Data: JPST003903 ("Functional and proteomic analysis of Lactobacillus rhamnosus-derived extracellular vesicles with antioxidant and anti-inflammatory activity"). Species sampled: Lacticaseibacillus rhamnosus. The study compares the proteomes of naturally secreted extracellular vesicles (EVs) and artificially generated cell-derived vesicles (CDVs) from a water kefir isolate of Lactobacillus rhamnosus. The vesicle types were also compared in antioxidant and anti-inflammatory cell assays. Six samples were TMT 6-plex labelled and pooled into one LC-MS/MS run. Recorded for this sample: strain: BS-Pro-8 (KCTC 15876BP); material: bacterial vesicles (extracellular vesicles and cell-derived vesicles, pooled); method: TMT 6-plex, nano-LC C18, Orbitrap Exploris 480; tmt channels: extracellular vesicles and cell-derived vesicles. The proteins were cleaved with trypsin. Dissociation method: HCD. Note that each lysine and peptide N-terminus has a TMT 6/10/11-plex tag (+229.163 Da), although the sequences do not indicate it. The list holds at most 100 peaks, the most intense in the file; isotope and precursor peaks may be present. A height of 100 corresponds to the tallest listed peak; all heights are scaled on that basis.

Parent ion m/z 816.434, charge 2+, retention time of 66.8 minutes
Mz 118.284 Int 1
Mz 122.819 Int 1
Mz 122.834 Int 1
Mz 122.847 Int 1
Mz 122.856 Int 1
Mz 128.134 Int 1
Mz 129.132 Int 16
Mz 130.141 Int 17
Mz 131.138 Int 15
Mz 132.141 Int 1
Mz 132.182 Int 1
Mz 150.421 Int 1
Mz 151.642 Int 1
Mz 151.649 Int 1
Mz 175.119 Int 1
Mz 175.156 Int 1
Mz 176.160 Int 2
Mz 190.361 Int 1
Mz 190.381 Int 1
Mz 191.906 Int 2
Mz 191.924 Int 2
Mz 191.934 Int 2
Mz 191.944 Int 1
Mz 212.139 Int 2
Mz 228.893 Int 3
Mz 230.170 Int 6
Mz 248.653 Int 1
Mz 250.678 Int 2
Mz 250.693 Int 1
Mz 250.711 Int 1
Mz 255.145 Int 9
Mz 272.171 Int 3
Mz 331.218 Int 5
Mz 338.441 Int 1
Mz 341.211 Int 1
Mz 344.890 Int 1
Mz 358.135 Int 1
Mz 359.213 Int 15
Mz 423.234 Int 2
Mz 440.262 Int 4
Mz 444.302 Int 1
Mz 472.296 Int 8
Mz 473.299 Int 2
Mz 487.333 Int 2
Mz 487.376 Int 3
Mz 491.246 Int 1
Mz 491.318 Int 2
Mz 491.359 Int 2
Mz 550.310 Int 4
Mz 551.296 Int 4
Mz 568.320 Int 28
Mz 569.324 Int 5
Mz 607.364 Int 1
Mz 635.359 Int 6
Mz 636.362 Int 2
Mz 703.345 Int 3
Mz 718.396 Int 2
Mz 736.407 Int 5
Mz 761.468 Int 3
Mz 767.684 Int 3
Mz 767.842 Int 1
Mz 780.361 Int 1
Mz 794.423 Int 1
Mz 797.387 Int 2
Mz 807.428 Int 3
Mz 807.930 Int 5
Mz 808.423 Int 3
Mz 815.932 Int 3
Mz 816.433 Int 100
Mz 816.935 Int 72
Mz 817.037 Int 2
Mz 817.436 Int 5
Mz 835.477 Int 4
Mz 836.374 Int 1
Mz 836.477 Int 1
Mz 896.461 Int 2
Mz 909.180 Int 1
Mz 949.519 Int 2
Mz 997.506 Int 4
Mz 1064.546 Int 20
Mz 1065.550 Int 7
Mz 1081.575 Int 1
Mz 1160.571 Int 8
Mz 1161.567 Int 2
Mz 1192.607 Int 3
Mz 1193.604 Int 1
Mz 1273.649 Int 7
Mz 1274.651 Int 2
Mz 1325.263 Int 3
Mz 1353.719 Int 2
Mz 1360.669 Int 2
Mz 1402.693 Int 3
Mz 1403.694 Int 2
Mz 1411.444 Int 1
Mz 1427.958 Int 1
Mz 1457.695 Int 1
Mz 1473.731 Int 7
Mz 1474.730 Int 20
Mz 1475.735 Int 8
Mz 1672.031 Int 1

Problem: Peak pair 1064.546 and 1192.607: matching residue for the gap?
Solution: The gap equals 128.061 and corresponds to glutamine (Q), which has a residue mass of 128.059.

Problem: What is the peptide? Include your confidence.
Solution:
1) EIYTVNDQPAPR	very strong

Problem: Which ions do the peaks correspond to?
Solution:
128.134: tag reporter
129.132: tag reporter
130.141: tag reporter
131.138: tag reporter
132.141: tag reporter 13C
175.119: y1
230.170: intact tag
255.145: y2-NH3
272.171: y2
331.218: a1
358.135: internal NDQ
359.213: b1
423.234: y4-NH3
440.262: y4
444.302: a2
472.296: b2
473.299: b2 13C
551.296: y5-NH3
568.320: y5
569.324: y5 13C
607.364: a3
635.359: b3
636.362: b3 13C
718.396: b4-H2O
736.407: b4
780.361: y7-NH3
797.387: y7
807.428: p-H2O^2
807.930: p-H2O^2 13C
816.433: p^2
816.935: p^2 13C
817.436: p^2 13C2
835.477: b5
836.477: b5 13C
896.461: y8
949.519: b6
997.506: y9
1064.546: b7
1065.550: b7 13C
1160.571: y10
1161.567: y10 13C
1192.607: b8
1193.604: b8 13C
1273.649: y11
1274.651: y11 13C

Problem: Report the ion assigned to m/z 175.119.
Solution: Peak m/z 175.119 -> y1: the last residue (R), charge 1+.